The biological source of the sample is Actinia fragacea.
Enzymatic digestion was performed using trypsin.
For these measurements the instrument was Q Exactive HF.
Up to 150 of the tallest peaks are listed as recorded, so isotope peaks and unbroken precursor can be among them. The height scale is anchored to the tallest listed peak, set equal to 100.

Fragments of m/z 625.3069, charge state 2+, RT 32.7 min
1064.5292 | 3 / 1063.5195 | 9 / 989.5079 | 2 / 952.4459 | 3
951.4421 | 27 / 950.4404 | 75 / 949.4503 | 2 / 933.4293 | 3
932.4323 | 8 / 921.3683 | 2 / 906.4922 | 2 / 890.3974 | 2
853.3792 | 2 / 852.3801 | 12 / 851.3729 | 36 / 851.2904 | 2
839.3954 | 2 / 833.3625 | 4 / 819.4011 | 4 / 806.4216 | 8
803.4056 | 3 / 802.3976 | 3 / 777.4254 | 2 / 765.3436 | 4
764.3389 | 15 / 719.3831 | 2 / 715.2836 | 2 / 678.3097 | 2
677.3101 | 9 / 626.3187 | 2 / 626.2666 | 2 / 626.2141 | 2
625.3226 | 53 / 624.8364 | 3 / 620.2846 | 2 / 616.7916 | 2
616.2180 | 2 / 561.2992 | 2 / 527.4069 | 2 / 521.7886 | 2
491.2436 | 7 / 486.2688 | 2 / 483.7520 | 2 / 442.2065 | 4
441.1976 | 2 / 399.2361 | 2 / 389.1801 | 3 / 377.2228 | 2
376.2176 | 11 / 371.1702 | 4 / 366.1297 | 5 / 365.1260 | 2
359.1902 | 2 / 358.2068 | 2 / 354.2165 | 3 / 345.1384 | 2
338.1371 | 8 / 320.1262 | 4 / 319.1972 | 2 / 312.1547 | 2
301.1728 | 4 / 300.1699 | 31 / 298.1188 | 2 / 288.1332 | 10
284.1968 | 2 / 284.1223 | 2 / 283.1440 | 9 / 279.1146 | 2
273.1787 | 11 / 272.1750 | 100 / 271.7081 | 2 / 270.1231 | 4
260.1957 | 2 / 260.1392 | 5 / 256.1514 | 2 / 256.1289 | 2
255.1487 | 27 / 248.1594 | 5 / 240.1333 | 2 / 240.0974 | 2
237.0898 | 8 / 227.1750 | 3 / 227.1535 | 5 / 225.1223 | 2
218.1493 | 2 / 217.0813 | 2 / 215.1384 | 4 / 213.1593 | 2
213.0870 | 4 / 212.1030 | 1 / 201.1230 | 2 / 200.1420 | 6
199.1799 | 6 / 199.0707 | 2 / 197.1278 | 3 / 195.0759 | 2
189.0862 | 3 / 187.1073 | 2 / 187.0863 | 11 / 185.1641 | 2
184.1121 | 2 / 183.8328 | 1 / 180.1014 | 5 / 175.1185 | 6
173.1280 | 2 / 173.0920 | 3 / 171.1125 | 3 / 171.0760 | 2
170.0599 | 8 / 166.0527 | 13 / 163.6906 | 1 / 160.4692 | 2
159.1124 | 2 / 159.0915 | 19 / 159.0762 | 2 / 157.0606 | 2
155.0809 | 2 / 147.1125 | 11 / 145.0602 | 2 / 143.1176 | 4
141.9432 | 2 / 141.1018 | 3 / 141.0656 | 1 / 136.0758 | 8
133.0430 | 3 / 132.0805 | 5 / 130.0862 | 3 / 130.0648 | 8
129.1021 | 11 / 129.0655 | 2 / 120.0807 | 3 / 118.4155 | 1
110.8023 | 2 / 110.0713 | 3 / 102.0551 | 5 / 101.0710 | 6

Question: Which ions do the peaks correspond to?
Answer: 272.1750 a2 | 950.4404 y10 | 851.3729 y9 | 300.1699 b2 | 951.4421 y10 13C | 159.0915 Imm-W | 764.3389 y8 | 852.3801 y9 13C | 376.2176 y4 | 129.1021 y1-H2O | 273.1787 a2 13C | 147.1125 y1 | 677.3101 y7 | 1063.5195 y11 | 932.4323 y10-H2O | 491.2436 y5 | 102.0551 Imm-E | 765.3436 y8 13C | 301.1728 b2 13C | 833.3625 y9-H2O | 933.4293 y10-H2O 13C | 952.4459 y10 13C2 | 173.0920 internal TA | 1064.5292 y11 13C | 130.0862 y1-NH3 | 345.1384 internal DGTA | 359.1902 y4-NH3 | 377.2228 y4 13C | 218.1493 y2 | 358.2068 y4-H2O | 159.1124 internal VS-CO | 853.3792 y9 13C2 | 185.1641 internal IV-CO | 187.1073 internal VS | 319.1972 y3 | 399.2361 b3 | 213.1593 internal IV | 159.0762 internal GT | 678.3097 y7 13C | 201.1230 y2-NH3 | 620.2846 y6 | 145.0602 internal SG | 616.7916 precursor-NH3^2+ | 155.0809 internal TA-H2O | 486.2688 b4 | 141.0656 internal GT-H2O

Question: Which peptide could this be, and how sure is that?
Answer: WIVSSGEDGTAK - 99%